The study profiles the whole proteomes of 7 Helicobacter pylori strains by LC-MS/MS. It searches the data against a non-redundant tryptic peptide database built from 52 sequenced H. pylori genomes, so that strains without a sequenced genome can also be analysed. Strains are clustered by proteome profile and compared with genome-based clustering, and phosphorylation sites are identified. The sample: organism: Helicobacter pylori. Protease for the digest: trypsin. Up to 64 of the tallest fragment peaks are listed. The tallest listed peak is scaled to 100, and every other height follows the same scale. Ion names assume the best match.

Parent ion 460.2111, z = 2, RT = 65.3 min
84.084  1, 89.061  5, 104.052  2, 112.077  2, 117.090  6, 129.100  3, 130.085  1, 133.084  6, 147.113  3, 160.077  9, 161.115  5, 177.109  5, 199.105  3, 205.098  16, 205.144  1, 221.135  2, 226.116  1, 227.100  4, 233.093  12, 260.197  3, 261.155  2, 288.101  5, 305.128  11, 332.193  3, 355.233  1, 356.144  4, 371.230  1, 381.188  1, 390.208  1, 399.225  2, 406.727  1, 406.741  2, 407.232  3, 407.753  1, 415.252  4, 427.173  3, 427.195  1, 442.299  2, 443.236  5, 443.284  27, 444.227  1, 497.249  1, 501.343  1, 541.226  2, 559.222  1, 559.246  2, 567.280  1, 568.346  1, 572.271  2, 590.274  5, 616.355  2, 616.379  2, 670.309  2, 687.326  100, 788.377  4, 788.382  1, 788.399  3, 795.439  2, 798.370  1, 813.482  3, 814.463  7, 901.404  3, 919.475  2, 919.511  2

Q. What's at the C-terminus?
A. That is lysine (K).

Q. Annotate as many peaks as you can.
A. [(147.113, "y_1 +K"), (261.155, "y_2 +N"), (332.193, "y_3 +A"), (590.274, "y_5 +EE"), (687.326, "y_6 +P"), (788.377, "y_7 +T"), (233.093, "b_2 +MT"), (130.085, "y_1-NH3"), (572.271, "y_5-H2O"), (670.309, "y_6-NH3"), (205.098, "a_2"), (199.105, "internal TP"), (227.100, "internal PE"), (356.144, "internal PEE"), (541.226, "internal PEEAN"), (104.052, "imm. M")]

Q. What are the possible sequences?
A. MTPEEANK
Match probability: 0.99